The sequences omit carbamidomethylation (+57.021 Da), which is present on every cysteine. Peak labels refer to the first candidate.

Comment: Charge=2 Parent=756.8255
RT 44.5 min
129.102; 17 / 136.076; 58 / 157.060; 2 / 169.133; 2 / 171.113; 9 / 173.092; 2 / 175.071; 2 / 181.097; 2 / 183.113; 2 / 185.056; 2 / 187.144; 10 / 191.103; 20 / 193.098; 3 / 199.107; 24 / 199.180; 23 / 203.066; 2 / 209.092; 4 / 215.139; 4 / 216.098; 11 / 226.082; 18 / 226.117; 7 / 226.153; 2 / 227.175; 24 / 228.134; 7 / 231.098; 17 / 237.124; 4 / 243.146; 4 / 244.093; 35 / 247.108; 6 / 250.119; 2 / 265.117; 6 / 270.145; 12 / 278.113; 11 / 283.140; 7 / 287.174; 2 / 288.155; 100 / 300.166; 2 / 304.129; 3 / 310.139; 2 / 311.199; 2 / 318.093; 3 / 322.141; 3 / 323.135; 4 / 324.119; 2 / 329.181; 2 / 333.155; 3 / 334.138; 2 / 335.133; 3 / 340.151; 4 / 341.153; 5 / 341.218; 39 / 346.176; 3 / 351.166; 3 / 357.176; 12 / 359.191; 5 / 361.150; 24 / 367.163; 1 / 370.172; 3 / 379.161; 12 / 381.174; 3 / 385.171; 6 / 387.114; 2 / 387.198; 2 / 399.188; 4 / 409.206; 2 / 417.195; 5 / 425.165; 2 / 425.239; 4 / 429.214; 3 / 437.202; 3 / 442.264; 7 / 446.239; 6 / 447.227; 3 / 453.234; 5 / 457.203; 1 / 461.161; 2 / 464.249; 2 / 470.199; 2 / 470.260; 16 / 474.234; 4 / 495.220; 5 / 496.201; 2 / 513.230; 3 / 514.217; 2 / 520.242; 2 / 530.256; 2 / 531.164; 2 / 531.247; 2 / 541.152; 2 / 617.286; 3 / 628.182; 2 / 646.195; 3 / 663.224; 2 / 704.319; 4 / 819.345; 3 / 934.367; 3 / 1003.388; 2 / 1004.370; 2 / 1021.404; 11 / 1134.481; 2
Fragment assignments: 136.08 (immonium Y), 361.15 (b4-18), 231.10 (y2), 379.16 (b4), 1021.40 (y10), 278.11 (b3), 359.19 (y3), 417.20 (int TISD), 474.23 (b5-18), 704.32 (y7), 934.37 (y9), 513.23 (y5-17), 819.35 (y8), 304.13 (int GYT-18), 318.09 (int SDD), 351.17 (a4), 322.14 (int GYT), 617.29 (y6), 1134.48 (y11), 530.26 (y5), 1004.37 (y10-17), 387.20 (int SGNK), 300.17 (int GNK), 1003.39 (y10-18), 250.12 (a3)
Peptide: GGYTISDDSSGNKPD
Conf.: secure
PTMs: none | Elemental formula: C61H93N17O28 | Calculated monoisotopic mass: 1511.6376 Da | Mass error: -0.8 ppm | Intensity explained: 25% | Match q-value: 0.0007 | Observed mass: 1511.636 Da | Cleavage: one end was not made by the enzyme | Order not shown by the fragments: G1-Y3, G11-N12, P14-D15

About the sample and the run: organism=Arabidopsis thaliana. Conditions of this sample: genotype: FER-GFP transgenic; treatment: FER-GFP pull-down. For digestion, trypsin was used. Mass spectrometer Q Exactive Plus, fragmentation HCD.